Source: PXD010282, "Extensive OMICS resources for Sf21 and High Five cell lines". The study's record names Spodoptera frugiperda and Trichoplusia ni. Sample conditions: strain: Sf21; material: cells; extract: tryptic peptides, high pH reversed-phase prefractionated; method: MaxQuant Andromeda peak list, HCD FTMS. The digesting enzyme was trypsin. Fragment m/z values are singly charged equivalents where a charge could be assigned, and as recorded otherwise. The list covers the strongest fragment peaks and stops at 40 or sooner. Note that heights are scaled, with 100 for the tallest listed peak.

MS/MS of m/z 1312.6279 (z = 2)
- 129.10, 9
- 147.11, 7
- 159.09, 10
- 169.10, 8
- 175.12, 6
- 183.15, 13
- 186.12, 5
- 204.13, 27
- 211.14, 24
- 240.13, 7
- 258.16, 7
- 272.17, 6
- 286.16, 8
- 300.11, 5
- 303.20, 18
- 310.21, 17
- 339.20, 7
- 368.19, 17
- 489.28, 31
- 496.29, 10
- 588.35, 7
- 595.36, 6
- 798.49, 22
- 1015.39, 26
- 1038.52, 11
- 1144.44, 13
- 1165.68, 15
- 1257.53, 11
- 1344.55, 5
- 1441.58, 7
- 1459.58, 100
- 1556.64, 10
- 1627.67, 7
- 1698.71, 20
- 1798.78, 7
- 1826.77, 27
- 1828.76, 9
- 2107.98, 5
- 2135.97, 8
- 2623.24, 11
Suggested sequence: C[+39.9949]RPEC[+57.0215]LTDELSDPAAQPLVWVGK
Assignment confidence: likely, 75%
Other contenders: something else - unlikely, 25%
Explained peaks:
* 129.10 = y1-H2O
* 147.11 = y1
* 159.09 = immonium W
* 169.10 = internal PA
* 183.15 = internal PL-CO
* 186.12 = y2-H2O
* 204.13 = y2
* 211.14 = internal PL
* 240.13 = internal PAA
* 258.16 = internal VW-CO
* 286.16 = internal VW
* 300.11 = b2
* 303.20 = y3
* 310.21 = internal PLV
* 339.20 = internal QPL
* 368.19 = internal PAAQ
* 489.28 = y4
* 496.29 = internal PLVW
* 588.35 = y5
* 595.36 = internal PLVWV
* 798.49 = y7
* 1015.39 = b8
* 1144.44 = b9
* 1165.68 = y11
* 1257.53 = b10
* 1344.55 = b11
* 1441.58 = b12-H2O
* 1459.58 = b12
* 1556.64 = b13
* 1627.67 = b14
* 1698.71 = b15
* 1798.78 = a16
* 1826.77 = b16
* 2107.98 = a19
* 2135.97 = b19